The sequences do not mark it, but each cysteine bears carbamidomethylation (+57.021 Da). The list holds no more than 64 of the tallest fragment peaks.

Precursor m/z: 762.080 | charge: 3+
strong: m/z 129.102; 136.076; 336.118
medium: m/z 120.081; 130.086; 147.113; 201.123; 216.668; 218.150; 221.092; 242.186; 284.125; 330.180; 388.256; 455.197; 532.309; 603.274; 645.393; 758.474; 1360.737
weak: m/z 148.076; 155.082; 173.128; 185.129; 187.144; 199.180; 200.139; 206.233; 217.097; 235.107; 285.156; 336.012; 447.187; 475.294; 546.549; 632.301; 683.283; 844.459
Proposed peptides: {"YGDFSLLKPGEYGVILGSGLAK": "90%"}
Modified residues: none
Elemental formula: C107H166N24O31
Theoretical neutral mass: 2283.2151 Da
Intensity explained: 82%
Backbone bonds with an ion: 9 of 21
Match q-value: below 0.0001
Species: Proteus mirabilis
Neutral mass: 2283.218 Da
Order not shown by the fragments: Y1-G2, F4-K8, P9-V14, G17-S18, G19-L20
Fragment assignments: y(1) 147.113, y(2) 218.150, y(4) 388.256, y(6) 532.309, y(7) 645.393, y(8) 758.474, y(14) 1360.737, b(2) 221.092, b(3) 336.118, y(1)-H2O 129.102, y(1)-NH3 130.086, y(2)-H2O 200.139, y(2)-NH3 201.123, internal-PG 155.082, internal-LA 185.129, internal-FS-H2O 217.097, internal-FS 235.107, internal-LK 242.186, internal-PGE 284.125, internal-PGEY 447.187, internal-PGEYGV 603.274, imm(F) 120.081, imm(Y) 136.076

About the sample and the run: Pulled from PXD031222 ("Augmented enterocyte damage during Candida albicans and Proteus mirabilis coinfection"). The study covers Candida albicans and Proteus mirabilis HI4320. Sample details: strain: HI4320; medium: KBM cell culture medium; treatment: none (unconditioned medium); time: 5 h. Proteolysis: trypsin. Instrument | Q Exactive HF.